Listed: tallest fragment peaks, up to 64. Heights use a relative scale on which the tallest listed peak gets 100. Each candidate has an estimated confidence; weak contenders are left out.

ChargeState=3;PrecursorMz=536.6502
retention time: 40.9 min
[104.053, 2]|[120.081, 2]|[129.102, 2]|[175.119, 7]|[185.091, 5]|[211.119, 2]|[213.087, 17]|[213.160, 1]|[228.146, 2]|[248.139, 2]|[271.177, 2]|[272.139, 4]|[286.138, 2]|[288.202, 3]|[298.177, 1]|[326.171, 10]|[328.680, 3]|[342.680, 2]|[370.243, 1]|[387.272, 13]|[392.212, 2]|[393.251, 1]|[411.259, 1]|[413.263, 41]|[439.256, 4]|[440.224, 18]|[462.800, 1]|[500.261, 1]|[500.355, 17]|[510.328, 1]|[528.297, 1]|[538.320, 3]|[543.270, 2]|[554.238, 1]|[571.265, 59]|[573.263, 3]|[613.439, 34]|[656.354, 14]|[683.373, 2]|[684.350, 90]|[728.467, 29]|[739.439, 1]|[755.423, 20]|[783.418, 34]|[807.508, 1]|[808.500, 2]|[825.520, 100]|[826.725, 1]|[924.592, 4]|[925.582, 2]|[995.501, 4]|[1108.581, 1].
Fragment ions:
y1 +R: 175.119
y2 +L: 288.202
y3 +V: 387.272
y4 +L: 500.355
y5 +L: 613.439
y6 +D: 728.467
y7 +P: 825.520
y7²⁺: 413.263
y8 +V: 924.592
y8²⁺: 462.800
b2 +AR: 228.146
b4 +PD: 440.224
b5 +M: 571.265
b5²⁺: 286.138
b6 +I: 684.350
b6²⁺: 342.680
b7 +V: 783.418
b7²⁺: 392.212
b9 +PD: 995.501
b10 +L: 1108.581
y2-NH3: 271.177
y3-NH3: 370.243
y7-H2O: 807.508
y7-NH3: 808.500
b2-NH3: 211.119
b5-NH3: 554.238
a5: 543.270
a6: 656.354
a7: 755.423
PD-CO internal: 185.091
PD internal: 213.087
IV internal: 213.160
PDL internal: 326.171
PDLL internal: 439.256
PDLLV internal: 538.320
M immonium: 104.053
Putative peptide: ARPDMIVPDLLVLR
Match probability: 99%
Runners-up: -
Mods: none | Formula: C72H126N20O19S | Theoretical neutral mass: 1606.9229 Da | Mass error: +3.7 ppm | Backbone bonds with an ion: 11 of 13 | Protein match: phosphoglycolate phosphatase (Amuc_1462, B2UL11) | Organism: Akkermansia muciniphila | Measured neutral mass: 1606.929 Da | Stretches of unproven order: A1-R2, P3-D4

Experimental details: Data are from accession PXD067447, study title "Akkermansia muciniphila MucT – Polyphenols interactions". The sample analysed here came from Akkermansia muciniphila ATCC BAA-835. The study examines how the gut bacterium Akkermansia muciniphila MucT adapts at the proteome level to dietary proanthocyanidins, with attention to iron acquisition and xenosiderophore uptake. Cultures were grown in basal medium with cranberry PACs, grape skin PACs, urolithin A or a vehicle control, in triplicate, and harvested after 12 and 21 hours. Sample details: strain: MucT (ATCC BAA-835); material: cells; medium: basal medium; treatment: vehicle control; time: 21 h. Proteins were digested with trypsin. Instrument: Orbitrap Exploris 480, HCD.